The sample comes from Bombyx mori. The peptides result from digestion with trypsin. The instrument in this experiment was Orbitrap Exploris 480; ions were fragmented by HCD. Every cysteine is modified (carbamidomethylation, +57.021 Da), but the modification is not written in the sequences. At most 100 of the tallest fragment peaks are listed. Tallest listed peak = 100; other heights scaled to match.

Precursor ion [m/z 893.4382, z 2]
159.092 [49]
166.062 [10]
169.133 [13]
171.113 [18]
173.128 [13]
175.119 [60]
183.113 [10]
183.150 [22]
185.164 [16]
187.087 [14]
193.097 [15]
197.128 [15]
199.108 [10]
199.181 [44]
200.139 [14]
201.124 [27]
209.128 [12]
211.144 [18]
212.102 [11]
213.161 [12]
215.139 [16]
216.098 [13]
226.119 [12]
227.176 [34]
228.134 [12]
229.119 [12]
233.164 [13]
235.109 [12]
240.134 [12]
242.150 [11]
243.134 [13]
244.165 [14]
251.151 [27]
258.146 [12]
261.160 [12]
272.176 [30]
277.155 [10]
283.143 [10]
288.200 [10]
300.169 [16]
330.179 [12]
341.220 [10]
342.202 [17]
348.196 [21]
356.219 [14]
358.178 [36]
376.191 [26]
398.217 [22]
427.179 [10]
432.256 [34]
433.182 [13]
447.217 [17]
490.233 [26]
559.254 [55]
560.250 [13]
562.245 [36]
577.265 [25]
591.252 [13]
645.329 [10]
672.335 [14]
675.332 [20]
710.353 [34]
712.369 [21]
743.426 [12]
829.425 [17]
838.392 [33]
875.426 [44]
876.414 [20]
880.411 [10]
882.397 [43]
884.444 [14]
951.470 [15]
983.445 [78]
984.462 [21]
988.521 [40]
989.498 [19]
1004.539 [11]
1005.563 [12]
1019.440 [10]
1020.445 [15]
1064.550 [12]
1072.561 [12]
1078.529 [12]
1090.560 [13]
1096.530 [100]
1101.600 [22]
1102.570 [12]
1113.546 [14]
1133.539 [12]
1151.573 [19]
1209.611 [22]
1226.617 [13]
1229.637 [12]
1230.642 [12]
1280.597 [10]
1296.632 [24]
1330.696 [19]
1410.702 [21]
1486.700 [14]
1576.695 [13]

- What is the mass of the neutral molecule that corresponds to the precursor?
  It is 1784.862 Da, since (m/z − 1.00728) × 2 gives that value.

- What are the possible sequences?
  LWDGYSLLYIDGNEK [very high, 99%]

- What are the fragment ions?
  y(4)+ = 447.217; y(5)+ = 562.245; y(6)+ = 675.332; y(7)+ = 838.392; y(8)+ = 951.470; y(9)+ = 1064.550; y(13)+ = 1486.700; b(2)+ = 300.169; y(2)-H2O+ = 258.146; y(11)-H2O+ = 1296.632; a(2)+ = 272.176; Imm-W = 159.092